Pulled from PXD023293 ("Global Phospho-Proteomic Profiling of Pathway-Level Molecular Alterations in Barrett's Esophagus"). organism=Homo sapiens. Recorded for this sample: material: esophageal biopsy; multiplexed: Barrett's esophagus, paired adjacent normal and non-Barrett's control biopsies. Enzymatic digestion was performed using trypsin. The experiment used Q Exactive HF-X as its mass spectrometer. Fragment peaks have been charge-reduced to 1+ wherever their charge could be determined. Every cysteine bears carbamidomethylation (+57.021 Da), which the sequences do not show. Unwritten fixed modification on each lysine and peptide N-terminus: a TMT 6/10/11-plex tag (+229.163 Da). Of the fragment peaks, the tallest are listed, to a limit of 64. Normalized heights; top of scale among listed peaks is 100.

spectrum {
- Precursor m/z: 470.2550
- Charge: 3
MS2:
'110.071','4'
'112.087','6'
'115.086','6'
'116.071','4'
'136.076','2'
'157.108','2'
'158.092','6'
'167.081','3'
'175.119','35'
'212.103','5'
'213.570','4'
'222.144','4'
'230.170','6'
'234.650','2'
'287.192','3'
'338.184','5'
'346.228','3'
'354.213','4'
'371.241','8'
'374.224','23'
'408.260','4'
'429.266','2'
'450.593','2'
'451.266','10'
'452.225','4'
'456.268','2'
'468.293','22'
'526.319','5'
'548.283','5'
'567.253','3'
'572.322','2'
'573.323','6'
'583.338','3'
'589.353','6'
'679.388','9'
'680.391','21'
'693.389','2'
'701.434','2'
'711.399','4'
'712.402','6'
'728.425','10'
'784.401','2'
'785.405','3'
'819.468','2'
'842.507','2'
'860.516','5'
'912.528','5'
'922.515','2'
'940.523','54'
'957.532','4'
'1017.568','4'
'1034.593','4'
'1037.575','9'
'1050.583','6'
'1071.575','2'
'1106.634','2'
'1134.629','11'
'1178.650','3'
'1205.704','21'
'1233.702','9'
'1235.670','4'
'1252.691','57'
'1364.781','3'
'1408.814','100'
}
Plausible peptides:
  AASNLRDNYR (confidence 0.99)
Elemental formula: C56[13C]4H98N19[15N]O19 | Theoretical neutral mass: 1407.7422 Da | Mass error: +0.7 ppm | Intensity explained: 14% | Bonds covered: 5 of 9 | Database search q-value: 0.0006 | Taxon: Homo sapiens | Precursor neutral mass: 1407.743 Da | Order taken from the database: A1-N4, L5-R6
Interpreted peaks: 175.119: y1, 112.087: imm R-17, 230.170: tag ion, 158.092: y1-17, 573.323: b4, 338.184: y2, 452.225: y3, 957.532: b7, 567.253: y4, 842.507: b6, 157.108: y1-18, 1071.575: b8, 136.076: imm Y